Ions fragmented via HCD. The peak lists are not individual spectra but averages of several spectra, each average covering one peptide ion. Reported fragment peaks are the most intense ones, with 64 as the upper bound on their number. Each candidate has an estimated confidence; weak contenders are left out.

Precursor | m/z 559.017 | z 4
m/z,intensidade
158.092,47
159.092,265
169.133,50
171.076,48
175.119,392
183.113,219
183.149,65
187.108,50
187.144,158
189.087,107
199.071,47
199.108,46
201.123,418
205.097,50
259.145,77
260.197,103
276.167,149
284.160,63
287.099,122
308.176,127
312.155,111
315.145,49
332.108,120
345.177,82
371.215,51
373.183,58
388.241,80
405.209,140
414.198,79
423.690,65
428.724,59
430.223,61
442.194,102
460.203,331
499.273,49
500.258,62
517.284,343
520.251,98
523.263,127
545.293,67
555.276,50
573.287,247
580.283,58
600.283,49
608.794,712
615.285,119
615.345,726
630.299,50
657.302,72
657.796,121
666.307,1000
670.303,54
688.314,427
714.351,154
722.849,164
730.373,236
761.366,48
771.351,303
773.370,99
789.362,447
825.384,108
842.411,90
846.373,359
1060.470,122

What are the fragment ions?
{"y1": 175.119, "y3": 388.241, "y4": 517.284, "y4 2+": 259.145, "y7 2+": 430.223, "y8 2+": 523.263, "y9 2+": 580.283, "y10 2+": 608.794, "y11 2+": 666.307, "y12 2+": 722.849, "y13 2+": 773.370, "y16 3+": 630.299, "b3": 345.177, "b4": 460.203, "b5": 573.287, "b6": 688.314, "b7": 789.362, "y1-NH3": 158.092, "y3-NH3": 371.215, "y4-H2O": 499.273, "y4-NH3": 500.258, "y5-NH3": 615.285, "y6-NH3": 714.351, "y7-NH3": 842.411, "y10-NH3 2+": 600.283, "y11-H2O 2+": 657.302, "y11-NH3 2+": 657.796, "b2-NH3": 199.108, "b4-H2O": 442.194, "b5-H2O": 555.276, "b6-H2O": 670.303, "b7-H2O": 771.351, "a5": 545.293, "a7": 761.366, "int. DGN": 287.099, "int. WQ": 315.145, "int. SED": 332.108, "imm W": 159.092}

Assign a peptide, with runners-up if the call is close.
KSEDIDTIDGNWQVDEGRR
Conf.: very high
Also possible: none close

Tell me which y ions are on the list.
y1, y3, y4, y7, y8, y9, y10, y11, y12, y13 and y16.

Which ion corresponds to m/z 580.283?
m/z 580.283 = y9 2+; the last 9 residues (NWQVDEGRR), charge 2+.

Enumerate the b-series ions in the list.
b3, b4, b5, b6 and b7.